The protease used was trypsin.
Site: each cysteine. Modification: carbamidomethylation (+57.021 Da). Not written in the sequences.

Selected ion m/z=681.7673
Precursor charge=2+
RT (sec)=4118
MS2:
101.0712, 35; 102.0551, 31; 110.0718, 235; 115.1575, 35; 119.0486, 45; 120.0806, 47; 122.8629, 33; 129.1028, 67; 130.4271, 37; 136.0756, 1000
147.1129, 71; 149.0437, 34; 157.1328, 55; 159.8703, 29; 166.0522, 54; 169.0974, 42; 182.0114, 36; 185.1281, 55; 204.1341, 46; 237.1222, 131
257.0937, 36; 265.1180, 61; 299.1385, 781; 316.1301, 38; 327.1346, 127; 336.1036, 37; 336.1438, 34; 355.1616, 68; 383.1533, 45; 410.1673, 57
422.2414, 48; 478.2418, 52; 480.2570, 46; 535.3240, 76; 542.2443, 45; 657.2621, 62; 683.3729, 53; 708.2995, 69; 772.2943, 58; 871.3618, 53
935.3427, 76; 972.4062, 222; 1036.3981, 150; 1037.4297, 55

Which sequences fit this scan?
YYTYDDYGM(+15.99)R - 0.99

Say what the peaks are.
imm Y	136.08
internal YT-CO	237.12
internal YT	265.12
a2	299.14
b2	327.13
b3-H2O	410.17
y4-CH4SO	478.24
y4	542.24
y5	657.26
y6	772.29
y7-CH4SO	871.36
y7	935.34
y8-CH4SO	972.41
y8	1036.40

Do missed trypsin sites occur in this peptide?
Missed sites: 0.